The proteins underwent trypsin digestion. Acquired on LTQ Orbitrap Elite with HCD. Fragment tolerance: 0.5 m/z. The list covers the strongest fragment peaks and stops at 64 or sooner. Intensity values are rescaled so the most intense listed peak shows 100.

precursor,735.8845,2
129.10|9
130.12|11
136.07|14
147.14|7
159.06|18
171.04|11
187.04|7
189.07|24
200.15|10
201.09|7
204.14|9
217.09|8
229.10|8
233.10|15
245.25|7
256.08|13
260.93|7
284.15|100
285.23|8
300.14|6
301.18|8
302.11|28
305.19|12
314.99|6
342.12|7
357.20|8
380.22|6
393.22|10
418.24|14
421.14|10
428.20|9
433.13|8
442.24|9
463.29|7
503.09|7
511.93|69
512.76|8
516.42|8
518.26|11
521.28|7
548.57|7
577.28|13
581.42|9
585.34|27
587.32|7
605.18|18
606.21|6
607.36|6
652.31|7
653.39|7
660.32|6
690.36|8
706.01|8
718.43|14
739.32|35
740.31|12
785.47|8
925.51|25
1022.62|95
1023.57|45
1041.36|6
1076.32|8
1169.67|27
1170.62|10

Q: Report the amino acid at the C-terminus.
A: Lysine, symbol K.

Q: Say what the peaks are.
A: {"b3-18": 284.15, "y9": 1022.62, "y9^2": 511.93, "y9+i": 1023.57, "y7": 739.32, "b3": 302.11, "y10^2": 585.34, "y10": 1169.67, "y8": 925.51, "b2": 189.07, "imm W": 159.06, "y4": 418.24, "imm Y": 136.07, "y7+i": 740.31, "y3": 305.19, "a5": 518.26, "b2-18": 171.04, "y1-17": 130.12, "a4": 421.14, "y10+i": 1170.62, "y5": 581.42, "y1-18": 129.10, "y2": 204.14, "y6": 652.31, "y1": 147.14, "y8^2": 463.29, "y2-17": 187.04}

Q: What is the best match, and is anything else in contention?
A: STIFPWSAYLTGK
ID confidence: firm